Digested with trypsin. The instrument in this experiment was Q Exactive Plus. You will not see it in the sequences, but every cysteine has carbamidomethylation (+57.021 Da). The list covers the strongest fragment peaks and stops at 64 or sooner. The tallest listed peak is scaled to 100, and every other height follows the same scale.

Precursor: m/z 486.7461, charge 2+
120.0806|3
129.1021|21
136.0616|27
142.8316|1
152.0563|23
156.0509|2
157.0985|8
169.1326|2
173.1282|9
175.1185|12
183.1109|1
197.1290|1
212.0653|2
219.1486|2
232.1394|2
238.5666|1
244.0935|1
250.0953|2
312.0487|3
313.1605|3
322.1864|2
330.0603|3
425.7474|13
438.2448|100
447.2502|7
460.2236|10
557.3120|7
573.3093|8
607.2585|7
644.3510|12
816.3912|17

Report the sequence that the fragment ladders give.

Charge 2+ and m/z 486.7461 put the neutral mass of the precursor at 971.478 Da.

Start at 19.018 (water plus a proton) and follow the y series from the C-terminus:
y1 175.1185: +156.1007 = R
y2 232.1394: +57.0209 = G
y4 460.2236: +228.0842 = possibly M + P, or N + N
y5 573.3093: +113.0857 = L/I
y6 644.3510: +71.0417 = A
y8 816.3912: +172.0402 = possibly D + G
MH+ - last y ion: 156.09 = possibly R, or G + V

So far the sequence reads <gap 156.09><gap 172.0402>AL<gap 228.0842>GR, with masses in place of the unread parts. L is written for L/I.

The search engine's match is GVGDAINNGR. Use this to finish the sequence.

156.09 Da is GV, whose residues add up to 156.090.
172.0402 Da is GD, whose residues add up to 172.048.
228.0842 Da is NN, whose residues add up to 228.086.
Calculated mass 971.478 Da; observed 971.478 Da.

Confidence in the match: firm
Explained peaks:
- a2, 129.1021
- b2, 157.0985
- y1, 175.1185
- y2, 232.1394
- internal GDA, 244.0935
- y4, 460.2236
- y5, 573.3093
- y6, 644.3510
- y8, 816.3912